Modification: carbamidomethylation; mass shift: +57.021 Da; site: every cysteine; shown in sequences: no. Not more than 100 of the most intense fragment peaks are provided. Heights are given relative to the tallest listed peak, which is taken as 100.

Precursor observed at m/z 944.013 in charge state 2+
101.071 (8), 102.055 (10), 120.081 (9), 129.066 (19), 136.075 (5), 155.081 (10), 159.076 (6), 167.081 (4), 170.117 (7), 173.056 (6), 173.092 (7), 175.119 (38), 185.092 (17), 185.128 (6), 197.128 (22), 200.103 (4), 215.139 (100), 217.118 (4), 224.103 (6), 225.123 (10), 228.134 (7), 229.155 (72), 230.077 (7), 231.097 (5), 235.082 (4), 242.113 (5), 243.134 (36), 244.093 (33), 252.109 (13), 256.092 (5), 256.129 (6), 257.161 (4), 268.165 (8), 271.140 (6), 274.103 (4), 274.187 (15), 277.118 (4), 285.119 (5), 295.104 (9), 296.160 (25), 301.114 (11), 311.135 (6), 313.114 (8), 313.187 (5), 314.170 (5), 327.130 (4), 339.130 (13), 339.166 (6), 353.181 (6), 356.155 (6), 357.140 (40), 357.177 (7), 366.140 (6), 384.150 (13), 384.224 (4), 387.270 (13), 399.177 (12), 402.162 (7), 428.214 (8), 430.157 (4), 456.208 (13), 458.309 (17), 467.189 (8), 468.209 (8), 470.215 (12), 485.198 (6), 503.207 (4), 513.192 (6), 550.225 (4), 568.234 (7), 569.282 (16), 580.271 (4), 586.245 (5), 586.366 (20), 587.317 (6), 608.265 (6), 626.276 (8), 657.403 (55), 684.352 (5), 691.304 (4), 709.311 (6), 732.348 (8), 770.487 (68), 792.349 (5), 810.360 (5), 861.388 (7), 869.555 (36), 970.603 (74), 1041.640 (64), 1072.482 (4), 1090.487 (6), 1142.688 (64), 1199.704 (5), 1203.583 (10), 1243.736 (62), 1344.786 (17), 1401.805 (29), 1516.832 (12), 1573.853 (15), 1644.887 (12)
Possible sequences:
#1 EIAGDGTTTATVLAQAIVR, secure
PTMs: none | Formula: C80H139N23O29 | Monoisotopic mass: 1886.0109 Da | Intensity explained: 66% | Protein match: Chaperonin GroEL 2 (groEL2, Q5N3T6) | Residues: 82-100 | Taxon: Synechococcus sp.
Marked peaks: 101.071 = immonium Q | 102.055 = a1 | 129.066 = internal-AG | 155.081 = internal-TA-H2O | 159.076 = internal-GT | 173.056 = internal-GD | 173.092 = internal-TA | 175.119 = y1 | 185.128 = internal-IA | 200.103 = internal-AQ | 215.139 = a2 | 225.123 = b2-H2O | 230.077 = internal-GDG | 243.134 = b2 | 244.093 = internal-AGD | 256.092 = internal-DGT-H2O | 257.161 = y2-NH3 | 271.140 = internal-AQA | 274.103 = internal-DGT | 274.187 = y2 | 296.160 = b3-H2O | 301.114 = internal-AGDG | 313.187 = internal-LAQ | 314.170 = b3 | 353.181 = b4-H2O | 357.177 = internal-IAGD | 384.224 = internal-LAQA | 387.270 = y3 | 458.309 = y4 | 468.209 = b5-H2O | 586.366 = y5 | 626.276 = b7-H2O | 657.403 = y6 | 770.487 = y7 | 869.555 = y8 | 970.603 = y9 | 1041.640 = y10 | 1142.688 = y11 | 1243.736 = y12 | 1344.786 = y13 | 1401.805 = y14 | 1516.832 = y15 | 1573.853 = y16 | 1644.887 = y17

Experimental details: Species: Synechococcus elongatus PCC 7942 = FACHB-805. The sample: strain: PCC 7942; material: isolated thylakoid membranes; genotype: wild type; medium: BG11; treatment: growth light (40 µmol photons m-2 s-1); time: 14 days. Proteins were digested with trypsin. Analysis was carried out on Q Exactive.